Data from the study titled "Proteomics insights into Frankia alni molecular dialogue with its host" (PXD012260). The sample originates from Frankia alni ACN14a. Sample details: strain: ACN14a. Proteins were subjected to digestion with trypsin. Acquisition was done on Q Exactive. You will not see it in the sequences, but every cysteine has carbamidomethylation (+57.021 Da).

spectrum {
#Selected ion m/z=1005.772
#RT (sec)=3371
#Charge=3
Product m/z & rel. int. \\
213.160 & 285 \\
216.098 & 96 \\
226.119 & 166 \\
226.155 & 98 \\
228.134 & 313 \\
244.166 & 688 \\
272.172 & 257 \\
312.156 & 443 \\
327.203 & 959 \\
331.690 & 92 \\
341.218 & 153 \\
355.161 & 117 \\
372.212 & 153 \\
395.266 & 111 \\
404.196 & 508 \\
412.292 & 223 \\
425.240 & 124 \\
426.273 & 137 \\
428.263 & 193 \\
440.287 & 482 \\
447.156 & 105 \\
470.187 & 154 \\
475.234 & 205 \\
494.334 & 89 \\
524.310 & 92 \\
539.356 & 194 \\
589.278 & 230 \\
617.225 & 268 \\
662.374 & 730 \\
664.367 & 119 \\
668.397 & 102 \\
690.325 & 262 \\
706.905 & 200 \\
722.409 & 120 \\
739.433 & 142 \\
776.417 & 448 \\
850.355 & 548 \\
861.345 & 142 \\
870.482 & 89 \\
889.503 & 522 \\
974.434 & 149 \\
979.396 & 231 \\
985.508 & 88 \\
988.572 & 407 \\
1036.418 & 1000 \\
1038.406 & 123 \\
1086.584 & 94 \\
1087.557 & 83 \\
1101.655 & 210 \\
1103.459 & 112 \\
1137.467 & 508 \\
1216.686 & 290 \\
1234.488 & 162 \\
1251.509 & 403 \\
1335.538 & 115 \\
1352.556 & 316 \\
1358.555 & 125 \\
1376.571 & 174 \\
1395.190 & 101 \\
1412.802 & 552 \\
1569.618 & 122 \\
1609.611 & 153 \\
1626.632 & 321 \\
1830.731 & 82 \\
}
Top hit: VLNLVEAMDAEGFGGCTNTGECTNACPK
Probability: 0.99
Calculated mass: 3014.2878 Da
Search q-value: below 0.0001
From protein: Succinate dehydrogenase iron-sulfur protein (sdhB, Q0RE26)
Protein positions: 199-226
Order taken from the database: V1-L2, A10-E11, G12-F13, G15-C16, P27-K28
Assigned peaks: 213.16: b2, 216.10: internal TN, 226.16: y2-18, 228.13: internal LN, 244.17: y2, 327.20: b3, 341.22: internal LNL, 404.20: y3, 412.29: a4, 440.29: b4, 447.16: internal EAMD, 475.23: y4, 539.36: b5, 589.28: y5, 668.40: b6, 690.33: y6, 722.41: b7-17, 739.43: b7, 850.36: y7, 870.48: b8, 979.40: y8, 985.51: b9, 1036.42: y9, 1137.47: y10, 1234.49: y11-17, 1251.51: y11, 1335.54: y12-17, 1352.56: y12, 1569.62: y14, 1609.61: y15-17, 1626.63: y15, 1830.73: y17
Apparently also in the isolation window: ILPQEDM[+15.9949]PFLEDGTPVDIVLNPHGVPR (3+, m/z 1005.52): 272.17: y2, 428.26: y4, 662.37: y6, 776.42: y7, 889.50: y8, 988.57: y9, 1101.66: y10, 1216.69: y11, 1412.80: y13